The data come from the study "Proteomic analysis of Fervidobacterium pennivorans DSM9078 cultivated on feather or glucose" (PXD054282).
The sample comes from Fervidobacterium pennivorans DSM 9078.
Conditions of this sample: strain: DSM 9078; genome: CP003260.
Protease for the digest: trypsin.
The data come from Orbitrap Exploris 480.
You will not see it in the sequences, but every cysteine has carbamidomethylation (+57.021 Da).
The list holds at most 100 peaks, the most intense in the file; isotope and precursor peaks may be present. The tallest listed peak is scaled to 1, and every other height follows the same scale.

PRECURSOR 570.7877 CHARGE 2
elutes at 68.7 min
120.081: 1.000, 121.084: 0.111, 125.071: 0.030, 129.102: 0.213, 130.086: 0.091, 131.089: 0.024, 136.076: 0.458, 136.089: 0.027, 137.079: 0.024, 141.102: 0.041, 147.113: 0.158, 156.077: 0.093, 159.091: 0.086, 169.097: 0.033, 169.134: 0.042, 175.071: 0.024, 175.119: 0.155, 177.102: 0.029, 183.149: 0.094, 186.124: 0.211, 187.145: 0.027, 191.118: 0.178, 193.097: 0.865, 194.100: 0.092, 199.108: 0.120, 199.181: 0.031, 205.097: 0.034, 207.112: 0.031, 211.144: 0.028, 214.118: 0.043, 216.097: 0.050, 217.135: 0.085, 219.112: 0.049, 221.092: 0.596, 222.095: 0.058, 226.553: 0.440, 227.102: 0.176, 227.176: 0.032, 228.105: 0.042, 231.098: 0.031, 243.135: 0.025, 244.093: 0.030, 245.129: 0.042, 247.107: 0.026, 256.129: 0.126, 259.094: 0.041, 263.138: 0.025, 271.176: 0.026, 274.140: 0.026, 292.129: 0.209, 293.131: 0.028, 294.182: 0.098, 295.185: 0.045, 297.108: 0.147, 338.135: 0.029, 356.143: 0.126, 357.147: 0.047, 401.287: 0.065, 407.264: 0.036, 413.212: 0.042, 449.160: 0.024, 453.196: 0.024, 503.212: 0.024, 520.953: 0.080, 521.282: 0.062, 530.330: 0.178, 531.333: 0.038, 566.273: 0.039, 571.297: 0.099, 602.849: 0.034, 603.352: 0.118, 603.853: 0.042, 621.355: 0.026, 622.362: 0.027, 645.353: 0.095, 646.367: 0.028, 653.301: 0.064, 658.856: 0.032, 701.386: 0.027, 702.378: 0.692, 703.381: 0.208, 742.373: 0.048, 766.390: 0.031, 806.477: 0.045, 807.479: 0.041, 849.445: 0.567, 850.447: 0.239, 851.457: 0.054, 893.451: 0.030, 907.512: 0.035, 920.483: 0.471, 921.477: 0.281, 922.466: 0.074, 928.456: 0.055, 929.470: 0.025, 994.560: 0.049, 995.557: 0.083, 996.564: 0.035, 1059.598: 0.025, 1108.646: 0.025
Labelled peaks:
- 175.119: y1
- 401.287: y3
- 530.330: y4
- 645.353: y5
- 702.378: y6
- 849.445: y7
- 920.483: y8
- 221.092: b2
- 292.129: b3
- 271.176: y2-NH3
- 193.097: a2
- 177.102: int(FG-CO)
- 191.118: int(AF-CO)
- 199.181: int(IL-CO)
- 205.097: int(FG)
- 219.112: int(AF)
- 227.176: int(IL)
- 243.135: int(EI)
- 120.081: immonium F
- 136.076: immonium Y
- 121.084: immonium F iso1
- 137.079: immonium Y iso1
- 194.100: a2 iso1
- 222.095: b2 iso1
- 293.131: b3 iso1
- 531.333: y4 iso1
- 703.381: y6 iso1
- 850.447: y7 iso1
- 851.457: y7 iso2
Top candidate: GYAFGDEILR
Estimated confidence: firm, 99%
Alternative assignments: none
Elemental formula: C52H77N13O16; Mass error: -0.2 ppm; Bond coverage: 7 of 9; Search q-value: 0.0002; From protein: Diguanylate cyclase (GGDEF) domain-containing protein (Ferpe_0472, H9UAR8); Protein positions: 446-455; Organism: Fervidobacterium pennivorans; Residues the ladder does not order: G1-Y2
Looks chimeric with: FPEEPLSTGKDVLFK (3+, m/z 569.64): y1 147.113, b2 245.129, y2 294.182, y3 407.264, b4 503.212, y7 806.477, y9 994.560